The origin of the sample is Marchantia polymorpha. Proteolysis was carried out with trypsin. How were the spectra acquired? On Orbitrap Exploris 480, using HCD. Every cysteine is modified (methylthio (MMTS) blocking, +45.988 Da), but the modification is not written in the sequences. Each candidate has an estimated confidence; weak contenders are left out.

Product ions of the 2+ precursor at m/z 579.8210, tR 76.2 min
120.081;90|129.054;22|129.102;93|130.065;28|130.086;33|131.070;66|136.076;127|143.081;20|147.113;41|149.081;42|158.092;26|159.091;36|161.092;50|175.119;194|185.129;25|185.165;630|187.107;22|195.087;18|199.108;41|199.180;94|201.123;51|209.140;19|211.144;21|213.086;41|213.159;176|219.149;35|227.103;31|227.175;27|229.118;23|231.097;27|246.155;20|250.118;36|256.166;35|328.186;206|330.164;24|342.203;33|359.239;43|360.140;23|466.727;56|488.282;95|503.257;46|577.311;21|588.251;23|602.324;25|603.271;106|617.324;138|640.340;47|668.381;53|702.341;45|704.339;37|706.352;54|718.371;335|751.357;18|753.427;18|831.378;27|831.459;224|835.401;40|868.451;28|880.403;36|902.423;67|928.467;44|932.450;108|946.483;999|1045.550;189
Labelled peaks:
175.12 → y1
246.16 → y2
359.24 → y3
488.28 → y4
617.32 → y5
718.37 → y6
831.46 → y7
946.48 → y8
1045.55 → y9
213.16 → b2
328.19 → b3
158.09 → y1-NH3
928.47 → y8-H2O
185.17 → a2
185.13 → IA internal
201.12 → DL-CO internal
213.09 → TE-H2O internal
229.12 → DL internal
231.10 → TE internal
330.16 → DLT internal
360.14 → TEE internal
Potential peptides:
1. IVDLTEEIAR 99%
Error: -1.5 ppm | Matched intensity: 65% | Cleavages seen: 9 of 9 | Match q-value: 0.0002 | Species: Marchantia polymorpha | Neutral mass: 1157.627 Da